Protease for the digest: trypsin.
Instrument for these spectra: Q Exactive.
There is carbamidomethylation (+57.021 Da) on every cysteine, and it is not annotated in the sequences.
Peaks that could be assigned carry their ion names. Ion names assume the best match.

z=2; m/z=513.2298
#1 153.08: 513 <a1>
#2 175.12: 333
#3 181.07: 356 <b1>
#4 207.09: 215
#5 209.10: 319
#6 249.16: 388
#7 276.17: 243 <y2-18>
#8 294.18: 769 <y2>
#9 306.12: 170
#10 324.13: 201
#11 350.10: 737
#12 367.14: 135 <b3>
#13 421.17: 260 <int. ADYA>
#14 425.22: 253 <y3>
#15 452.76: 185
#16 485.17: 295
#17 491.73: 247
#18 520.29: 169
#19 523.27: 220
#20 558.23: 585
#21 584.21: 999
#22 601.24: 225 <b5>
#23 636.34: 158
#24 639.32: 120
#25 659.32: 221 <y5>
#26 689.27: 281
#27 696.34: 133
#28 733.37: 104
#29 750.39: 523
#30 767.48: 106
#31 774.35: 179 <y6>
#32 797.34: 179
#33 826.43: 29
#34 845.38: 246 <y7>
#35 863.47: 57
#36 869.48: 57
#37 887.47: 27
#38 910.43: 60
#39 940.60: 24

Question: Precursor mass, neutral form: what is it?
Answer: It is 1024.445 Da, since (m/z − 1.00728) × 2 gives that value.

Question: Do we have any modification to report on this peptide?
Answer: Yes. The peptide carries the following: carbamylation on the N-terminus.

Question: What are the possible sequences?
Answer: [Carbamyl]-HADYAMFK
Certainty: probable

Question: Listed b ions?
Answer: b1, b3 and b5.

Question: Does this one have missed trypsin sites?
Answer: Missed cleavages: none.